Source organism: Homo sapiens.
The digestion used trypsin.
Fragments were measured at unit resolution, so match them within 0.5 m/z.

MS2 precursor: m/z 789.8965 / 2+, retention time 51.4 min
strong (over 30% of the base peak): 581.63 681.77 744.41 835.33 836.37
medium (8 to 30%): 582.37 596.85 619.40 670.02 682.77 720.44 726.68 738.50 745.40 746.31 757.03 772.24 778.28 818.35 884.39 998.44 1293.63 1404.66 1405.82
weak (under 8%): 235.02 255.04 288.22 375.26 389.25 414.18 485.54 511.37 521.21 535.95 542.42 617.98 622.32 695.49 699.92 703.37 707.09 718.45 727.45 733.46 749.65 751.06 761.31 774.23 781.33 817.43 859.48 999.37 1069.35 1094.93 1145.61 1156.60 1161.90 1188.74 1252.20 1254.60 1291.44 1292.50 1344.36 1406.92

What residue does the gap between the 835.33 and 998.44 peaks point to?
Difference 163.11, in line with tyrosine (Y) (residue mass 163.06).

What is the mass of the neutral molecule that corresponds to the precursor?
By the relation M = (m/z − 1.00728) × 2, M is 1577.778 Da.

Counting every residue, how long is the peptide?
13 residues.

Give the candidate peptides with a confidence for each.
SEAEFRDYPPVLR - 0.99

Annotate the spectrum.
y_2 288.22, y_6 744.41, y_7 859.48, y_9^2 581.63, y_11^2 681.77, b_6 720.44, b_7 835.33, b_8 998.44, b_10^2 596.85, b_12 1404.66, y_9-NH3 1145.61, b_6-NH3 703.37, b_7-H2O 817.43, b_7-NH3 818.35, a_4 389.25, y_6 iso1 745.40, b_7 iso1 836.37, b_8 iso1 999.37, b_12 iso1 1405.82

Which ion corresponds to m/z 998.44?
The annotation at m/z 998.44 is b_8, which stands for the first 8 residues (SEAEFRDY), charge 1+.